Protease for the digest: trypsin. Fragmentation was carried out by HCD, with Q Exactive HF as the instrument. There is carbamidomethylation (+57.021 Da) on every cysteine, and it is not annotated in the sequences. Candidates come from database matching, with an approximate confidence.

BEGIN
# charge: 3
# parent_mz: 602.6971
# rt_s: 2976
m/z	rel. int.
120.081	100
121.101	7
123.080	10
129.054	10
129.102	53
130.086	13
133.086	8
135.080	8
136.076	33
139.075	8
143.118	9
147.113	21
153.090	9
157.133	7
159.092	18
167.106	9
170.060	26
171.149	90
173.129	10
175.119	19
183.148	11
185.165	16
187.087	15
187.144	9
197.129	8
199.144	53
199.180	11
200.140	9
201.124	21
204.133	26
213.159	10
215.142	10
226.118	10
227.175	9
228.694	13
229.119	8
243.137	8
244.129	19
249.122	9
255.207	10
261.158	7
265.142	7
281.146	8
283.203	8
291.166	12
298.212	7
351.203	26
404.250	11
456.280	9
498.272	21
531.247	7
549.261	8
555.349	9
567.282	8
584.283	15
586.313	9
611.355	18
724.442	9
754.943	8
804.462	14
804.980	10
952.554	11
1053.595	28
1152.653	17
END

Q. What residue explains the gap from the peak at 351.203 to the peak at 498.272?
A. The interval measures 147.069 and matches phenylalanine (F), residue mass 147.068.

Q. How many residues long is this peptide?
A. The peptide is 16 residues long.

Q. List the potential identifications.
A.
1) VVVLDKVTDLLLFFGK - 0.99

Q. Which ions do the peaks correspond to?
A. 120.081 is imm F | 129.102 is y1-H2O | 130.086 is y1-NH3 | 147.113 is y1 | 171.149 is a2 | 173.129 is internal VT-CO | 185.165 is internal VL-CO | 199.144 is b2 | 199.180 is internal LL-CO | 201.124 is internal VT | 204.133 is y2 | 213.159 is internal VL | 227.175 is internal LL | 229.119 is internal LD | 244.129 is internal DK | 261.158 is internal LF | 298.212 is b3 | 351.203 is y3 | 456.280 is internal VLDK | 498.272 is y4 | 611.355 is y5 | 724.442 is y6 | 754.943 is y13 2+ | 804.462 is y14 2+ | 952.554 is y8 | 1053.595 is y9 | 1152.653 is y10

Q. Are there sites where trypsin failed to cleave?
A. 1, C-terminal to K6.

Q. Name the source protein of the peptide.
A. Choline transporter-like protein 4 (SLC44A4, A5PF08), residues 585 to 600 (not unique: other genes encoding it, 11).

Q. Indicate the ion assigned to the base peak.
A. m/z 120.081: imm F, the immonium ion of phenylalanine.